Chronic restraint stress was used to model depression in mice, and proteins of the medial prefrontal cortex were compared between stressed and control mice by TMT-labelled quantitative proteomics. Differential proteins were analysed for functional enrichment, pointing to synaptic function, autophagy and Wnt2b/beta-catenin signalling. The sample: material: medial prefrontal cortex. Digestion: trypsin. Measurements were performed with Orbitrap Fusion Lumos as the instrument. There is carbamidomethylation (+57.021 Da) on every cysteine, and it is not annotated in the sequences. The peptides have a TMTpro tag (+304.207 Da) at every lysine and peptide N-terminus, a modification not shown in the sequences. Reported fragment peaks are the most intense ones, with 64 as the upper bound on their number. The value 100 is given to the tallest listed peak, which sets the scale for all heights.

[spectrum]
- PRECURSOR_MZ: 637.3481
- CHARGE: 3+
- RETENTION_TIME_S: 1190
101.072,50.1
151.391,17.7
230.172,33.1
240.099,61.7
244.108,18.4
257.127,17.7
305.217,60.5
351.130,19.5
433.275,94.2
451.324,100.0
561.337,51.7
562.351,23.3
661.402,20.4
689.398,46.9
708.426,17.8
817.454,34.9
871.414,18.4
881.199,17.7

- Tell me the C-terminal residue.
  K (lysine).

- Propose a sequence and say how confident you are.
  QQQQQQEEQK (confidence 99%)

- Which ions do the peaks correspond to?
  451.324 y1
708.426 y3
433.275 b1
561.337 b2
689.398 b3
817.454 b4
562.351 y2-NH3
661.402 a3
257.127 QQ internal
101.072 Imm-Q
305.217 intact tag

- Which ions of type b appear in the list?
  b1, b2, b3 and b4.

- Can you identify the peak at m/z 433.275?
  m/z 433.275: b1, the first residue (Q), charge 1+.